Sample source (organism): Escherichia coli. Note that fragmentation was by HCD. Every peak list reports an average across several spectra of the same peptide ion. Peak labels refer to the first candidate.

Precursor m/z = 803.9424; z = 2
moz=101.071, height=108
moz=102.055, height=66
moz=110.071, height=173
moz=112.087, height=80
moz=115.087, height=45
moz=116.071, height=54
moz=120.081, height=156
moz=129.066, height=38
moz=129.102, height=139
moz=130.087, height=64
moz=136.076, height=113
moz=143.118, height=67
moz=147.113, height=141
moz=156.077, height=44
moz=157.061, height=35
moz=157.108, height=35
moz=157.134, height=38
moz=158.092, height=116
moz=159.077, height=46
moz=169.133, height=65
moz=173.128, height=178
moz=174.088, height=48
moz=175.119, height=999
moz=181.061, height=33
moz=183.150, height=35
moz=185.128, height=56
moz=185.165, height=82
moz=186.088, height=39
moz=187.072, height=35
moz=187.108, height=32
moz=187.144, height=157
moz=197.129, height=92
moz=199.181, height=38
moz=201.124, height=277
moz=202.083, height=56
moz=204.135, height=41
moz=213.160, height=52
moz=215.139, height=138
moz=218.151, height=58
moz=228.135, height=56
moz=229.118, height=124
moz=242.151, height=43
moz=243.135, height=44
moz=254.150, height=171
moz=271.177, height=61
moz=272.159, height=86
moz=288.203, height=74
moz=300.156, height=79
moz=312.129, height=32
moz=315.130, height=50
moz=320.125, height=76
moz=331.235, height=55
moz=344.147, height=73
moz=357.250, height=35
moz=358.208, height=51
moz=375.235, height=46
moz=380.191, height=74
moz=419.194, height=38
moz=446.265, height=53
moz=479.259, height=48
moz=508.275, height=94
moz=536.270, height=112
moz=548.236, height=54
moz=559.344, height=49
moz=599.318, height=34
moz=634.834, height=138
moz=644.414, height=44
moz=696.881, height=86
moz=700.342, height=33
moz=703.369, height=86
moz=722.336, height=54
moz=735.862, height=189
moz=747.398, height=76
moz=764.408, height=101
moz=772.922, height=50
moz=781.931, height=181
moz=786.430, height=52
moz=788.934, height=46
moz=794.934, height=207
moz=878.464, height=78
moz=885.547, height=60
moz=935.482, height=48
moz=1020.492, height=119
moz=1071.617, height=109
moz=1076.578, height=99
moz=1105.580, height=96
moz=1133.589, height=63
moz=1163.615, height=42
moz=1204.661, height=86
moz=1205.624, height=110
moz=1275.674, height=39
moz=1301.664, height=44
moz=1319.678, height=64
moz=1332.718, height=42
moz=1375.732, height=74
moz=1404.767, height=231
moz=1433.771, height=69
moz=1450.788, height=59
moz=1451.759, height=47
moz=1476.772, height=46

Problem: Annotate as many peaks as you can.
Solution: 175.119: y1 +R | 288.203: y2 +L | 375.235: y3 +S | 644.414: y6 +GIV | 885.547: y8 +QL | 1071.617: y10 +GE | 696.881: y13(2+) +GLE(na) | 747.398: y14(2+) +T | 215.139: b2 +LT | 272.159: b3 +G | 536.270: b5 +LE(na) | 722.336: b7 +GE | 1020.492: b10 +QLG | 1133.589: b11 +I | 1319.678: b13 +VS | 157.108: y1-18 | 158.092: y1-17 | 271.177: y2-17 | 358.208: y3-17 | 1205.624: y11-17 | 1375.732: y13-17 | 1476.772: y14-17 | 197.129: b2-18 | 254.150: b3-18 | 1301.664: b13-18 | 187.144: a2 | 508.275: a5 | 1105.580: a11 | 794.934: parent-18(2+) | 315.130: int. GEQ | 101.071: imm(Q) | 102.055: imm(E) | 112.087: imm(R-17)

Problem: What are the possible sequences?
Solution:
#1 LTGLEGEQLGIVSLR and a sodium ion in place of a proton (+21.982 Da), position not fixed by the fragments, firm, 99%

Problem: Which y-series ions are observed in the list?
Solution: y1, y2, y3, y6, y8, y10, y13 and y14.

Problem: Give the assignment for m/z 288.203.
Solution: Ion y2 is the peak at m/z 288.203: the last 2 residues (LR), charge 1+.

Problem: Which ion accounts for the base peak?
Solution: m/z 175.119 is labelled y1, which refers to the last residue (R), charge 1+.